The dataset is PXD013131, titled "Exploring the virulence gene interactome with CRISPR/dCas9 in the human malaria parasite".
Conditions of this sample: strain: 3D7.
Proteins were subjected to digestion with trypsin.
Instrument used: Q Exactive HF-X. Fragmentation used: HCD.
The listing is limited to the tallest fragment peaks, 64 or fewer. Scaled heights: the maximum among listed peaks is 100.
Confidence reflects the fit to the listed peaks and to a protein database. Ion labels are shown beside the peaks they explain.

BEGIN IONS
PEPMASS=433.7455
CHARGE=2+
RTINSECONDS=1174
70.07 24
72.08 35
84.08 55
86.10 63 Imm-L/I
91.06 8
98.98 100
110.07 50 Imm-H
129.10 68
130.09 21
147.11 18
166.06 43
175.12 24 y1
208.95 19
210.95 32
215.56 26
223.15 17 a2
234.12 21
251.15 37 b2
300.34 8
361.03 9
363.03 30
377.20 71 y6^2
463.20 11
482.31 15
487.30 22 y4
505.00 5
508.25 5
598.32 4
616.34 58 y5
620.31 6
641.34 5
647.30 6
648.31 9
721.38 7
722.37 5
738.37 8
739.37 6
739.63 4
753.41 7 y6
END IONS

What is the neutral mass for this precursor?
In daltons, 865.476, from (m/z − 1.00728) × 2.

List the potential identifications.
- IHEQIAR: 0.98

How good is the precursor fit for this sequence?
The m/z should be 433.7458 in theory, so the error is -0.6 ppm.

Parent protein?
RuvB-like helicase (PF3D7_1106000, Q8IIU3), residues 196 to 202.